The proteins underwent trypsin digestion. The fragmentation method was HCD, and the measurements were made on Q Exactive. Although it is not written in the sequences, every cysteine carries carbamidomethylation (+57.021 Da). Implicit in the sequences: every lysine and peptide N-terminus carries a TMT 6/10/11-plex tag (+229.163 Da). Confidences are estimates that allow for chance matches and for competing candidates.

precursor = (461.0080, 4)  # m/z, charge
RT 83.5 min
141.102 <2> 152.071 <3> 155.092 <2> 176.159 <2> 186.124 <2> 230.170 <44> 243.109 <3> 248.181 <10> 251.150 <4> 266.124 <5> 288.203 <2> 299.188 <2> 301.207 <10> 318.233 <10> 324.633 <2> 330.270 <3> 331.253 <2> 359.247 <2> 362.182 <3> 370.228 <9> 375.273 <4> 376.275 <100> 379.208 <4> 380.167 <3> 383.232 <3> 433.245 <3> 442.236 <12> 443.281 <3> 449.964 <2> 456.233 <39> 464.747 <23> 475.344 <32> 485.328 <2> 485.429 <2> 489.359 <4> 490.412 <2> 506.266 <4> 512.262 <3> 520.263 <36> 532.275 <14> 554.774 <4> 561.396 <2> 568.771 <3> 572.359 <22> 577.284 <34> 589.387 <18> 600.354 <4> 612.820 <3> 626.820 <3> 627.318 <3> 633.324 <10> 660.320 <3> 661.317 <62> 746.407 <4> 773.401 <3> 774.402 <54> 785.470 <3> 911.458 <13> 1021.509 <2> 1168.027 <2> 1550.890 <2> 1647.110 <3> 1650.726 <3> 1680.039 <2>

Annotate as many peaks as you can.
230.17 = tag ion; 243.11 = int(QN); 251.15 = int(LH); 266.12 = int(HQ); 301.21 = b1; 359.25 = y1-NH3; 376.28 = y1; 379.21 = int(LHQ); 380.17 = int(HQN); 433.25 = a2; 456.23 = b6(2+); 475.34 = y2; 520.26 = b7(2+); 532.28 = b3; 568.77 = b8-NH3(2+); 572.36 = y3-NH3; 577.28 = b8(2+); 589.39 = y3; 626.82 = b9(2+); 627.32 = b9(2+) 13C; 633.32 = a4; 661.32 = b4; 746.41 = a5; 774.40 = b5; 785.47 = y5-NH3; 911.46 = b6; 1021.51 = b7-H2O

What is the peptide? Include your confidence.
ACAELHQNVNVK
Posterior probability: 99%

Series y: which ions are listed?
y1, y2 and y3.